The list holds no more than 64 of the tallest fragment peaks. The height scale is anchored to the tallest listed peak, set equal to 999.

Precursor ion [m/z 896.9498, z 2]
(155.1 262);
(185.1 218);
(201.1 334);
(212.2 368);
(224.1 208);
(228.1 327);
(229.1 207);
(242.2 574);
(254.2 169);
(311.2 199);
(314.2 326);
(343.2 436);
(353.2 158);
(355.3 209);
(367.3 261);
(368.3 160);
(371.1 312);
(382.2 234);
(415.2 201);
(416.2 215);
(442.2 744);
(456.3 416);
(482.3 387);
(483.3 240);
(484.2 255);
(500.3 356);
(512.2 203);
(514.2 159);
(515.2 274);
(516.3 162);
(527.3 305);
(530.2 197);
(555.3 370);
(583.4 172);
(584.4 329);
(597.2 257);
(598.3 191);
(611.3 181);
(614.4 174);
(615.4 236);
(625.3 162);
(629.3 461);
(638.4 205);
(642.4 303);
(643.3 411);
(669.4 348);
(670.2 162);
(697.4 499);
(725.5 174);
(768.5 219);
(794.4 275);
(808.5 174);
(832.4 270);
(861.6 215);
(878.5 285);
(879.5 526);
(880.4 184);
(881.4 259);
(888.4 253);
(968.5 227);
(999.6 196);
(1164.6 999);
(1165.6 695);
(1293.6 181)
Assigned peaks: y(1) at 155.1 | y(2) at 212.2 | y(3) at 311.2 | y(4) at 382.2 | y(8) at 794.4 | y(9) at 881.4 | y(10) at 968.5 | y(12) at 1164.6 | y(13) at 1293.6 | b(3) at 371.1 | b(4) at 500.3 | b(5) at 629.3 | b(9) at 999.6 | b(3)-H2O at 353.2 | b(4)-H2O at 482.3 | b(5)-H2O at 611.3 | b(7)-NH3 at 808.5 | a(3) at 343.2 | y(12) isotope at 1165.6
Best candidate: FSK(+8)EEPVSSGPEEAVGK(+8), probability 0.99
Modifications: a heavy SILAC label on K3 and a heavy SILAC label on K17
Molecular formula: C65[13C]12H121N15[15N]4O29
Precursor mass error: -0.6 ppm
Explained intensity: 34%
Protein's organism: Homo sapiens
Neutral mass: 1791.885 Da
Order taken from the database: F1-K3, P6-V7, G10-E13

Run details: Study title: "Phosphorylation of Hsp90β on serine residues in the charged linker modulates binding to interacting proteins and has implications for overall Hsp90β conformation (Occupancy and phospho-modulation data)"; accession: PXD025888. The sample under study is from Homo sapiens. The instrument in this experiment was Orbitrap Fusion. Low-resolution MS/MS; allow 0.5 m/z on fragment masses.